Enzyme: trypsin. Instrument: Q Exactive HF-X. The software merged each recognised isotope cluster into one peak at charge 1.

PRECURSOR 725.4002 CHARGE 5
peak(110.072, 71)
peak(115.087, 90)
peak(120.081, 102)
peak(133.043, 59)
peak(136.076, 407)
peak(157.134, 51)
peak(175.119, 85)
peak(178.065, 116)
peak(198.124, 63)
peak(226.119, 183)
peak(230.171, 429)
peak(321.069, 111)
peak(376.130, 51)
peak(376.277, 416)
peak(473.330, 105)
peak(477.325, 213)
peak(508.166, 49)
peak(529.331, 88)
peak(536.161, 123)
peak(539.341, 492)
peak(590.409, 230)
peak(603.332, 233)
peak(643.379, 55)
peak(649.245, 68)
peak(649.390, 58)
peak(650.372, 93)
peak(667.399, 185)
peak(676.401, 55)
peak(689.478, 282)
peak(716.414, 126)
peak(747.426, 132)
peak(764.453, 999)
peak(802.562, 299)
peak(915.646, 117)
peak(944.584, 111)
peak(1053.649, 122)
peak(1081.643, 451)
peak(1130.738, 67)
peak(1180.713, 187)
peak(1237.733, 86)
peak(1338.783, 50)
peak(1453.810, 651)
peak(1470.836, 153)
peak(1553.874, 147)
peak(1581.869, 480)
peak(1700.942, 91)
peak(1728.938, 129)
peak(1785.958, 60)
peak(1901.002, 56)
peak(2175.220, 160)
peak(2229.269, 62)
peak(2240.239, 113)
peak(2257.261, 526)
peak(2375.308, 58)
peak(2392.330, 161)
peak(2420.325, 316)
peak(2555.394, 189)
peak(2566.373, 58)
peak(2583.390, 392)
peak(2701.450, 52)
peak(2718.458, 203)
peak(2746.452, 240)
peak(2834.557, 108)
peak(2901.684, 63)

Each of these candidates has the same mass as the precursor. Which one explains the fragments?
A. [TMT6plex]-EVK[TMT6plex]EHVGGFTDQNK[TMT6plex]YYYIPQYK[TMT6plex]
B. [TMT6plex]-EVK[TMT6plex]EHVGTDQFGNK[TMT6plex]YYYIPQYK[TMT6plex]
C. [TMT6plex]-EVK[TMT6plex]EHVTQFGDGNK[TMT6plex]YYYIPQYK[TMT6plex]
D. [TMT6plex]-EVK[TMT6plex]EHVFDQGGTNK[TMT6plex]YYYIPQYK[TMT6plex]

Which one? B, [TMT6plex]-EVK[TMT6plex]EHVGTDQFGNK[TMT6plex]YYYIPQYK[TMT6plex].

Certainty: 99%
Labelled peaks:
376.277: y1
539.341: y2
667.399: y3
764.453: y4
944.584: b4
1081.643: b5
1180.713: b6
1237.733: b7
1338.783: b8
1453.810: b9
1581.869: b10
1728.938: b11
1785.958: b12
2257.261: b14
2420.325: b15
2583.390: b16
2746.452: b17
649.390: y3-18
650.372: y3-17
747.426: y4-17
2240.239: b14-17
2566.373: b16-17
1053.649: a5
1553.874: a10
1700.942: a11
2229.269: a14
2392.330: a15
2555.394: a16
2718.458: a17
198.124: internal-PQ-28
226.119: internal-PQ
529.331: internal-GNK[TMT6plex]
676.401: internal-FGNK[TMT6plex]
110.072: immonium H
120.081: immonium F
136.076: immonium Y
230.171: tag ion